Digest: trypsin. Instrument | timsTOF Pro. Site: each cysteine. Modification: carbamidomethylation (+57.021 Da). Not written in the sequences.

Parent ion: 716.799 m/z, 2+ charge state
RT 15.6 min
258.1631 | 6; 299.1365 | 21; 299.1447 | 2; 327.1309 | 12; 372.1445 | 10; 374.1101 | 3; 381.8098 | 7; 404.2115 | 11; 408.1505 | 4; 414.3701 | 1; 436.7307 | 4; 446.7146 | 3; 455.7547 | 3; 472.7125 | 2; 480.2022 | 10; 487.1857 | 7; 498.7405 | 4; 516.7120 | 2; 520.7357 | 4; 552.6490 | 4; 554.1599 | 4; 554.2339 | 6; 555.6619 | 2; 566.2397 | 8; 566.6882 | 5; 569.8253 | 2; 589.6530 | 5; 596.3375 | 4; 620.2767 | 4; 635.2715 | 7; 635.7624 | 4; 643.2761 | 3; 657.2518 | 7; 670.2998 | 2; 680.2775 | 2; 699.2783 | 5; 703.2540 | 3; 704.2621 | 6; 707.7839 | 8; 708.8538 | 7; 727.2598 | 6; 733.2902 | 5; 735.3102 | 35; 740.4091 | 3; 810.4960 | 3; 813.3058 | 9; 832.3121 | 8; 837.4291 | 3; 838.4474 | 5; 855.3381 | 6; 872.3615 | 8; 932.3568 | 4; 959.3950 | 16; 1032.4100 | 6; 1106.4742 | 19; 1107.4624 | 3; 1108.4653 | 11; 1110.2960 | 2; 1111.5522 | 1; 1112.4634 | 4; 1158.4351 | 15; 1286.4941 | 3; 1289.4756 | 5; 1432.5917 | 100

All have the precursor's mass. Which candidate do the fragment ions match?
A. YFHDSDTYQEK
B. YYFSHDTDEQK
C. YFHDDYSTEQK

YYFSHDTDEQK, candidate B. For the b and y ions, the match counts are 3 for A, 12 for B and 4 for C.

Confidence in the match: high
Fragment assignments: 404.2115 y3 | 620.2767 y5 | 735.3102 y6 | 872.3615 y7 | 959.3950 y8 | 480.2022 y8^2+ | 1106.4742 y9 | 635.2715 y10^2+ | 327.1309 b2 | 813.3058 b6 | 1158.4351 b9 | 1286.4941 b10 | 855.3381 y7-NH3 | 680.2775 b5-H2O | 299.1365 a2 | 707.7839 precursor-H2O^2+ | 1432.5917 precursor | 487.1857 internal-FSHD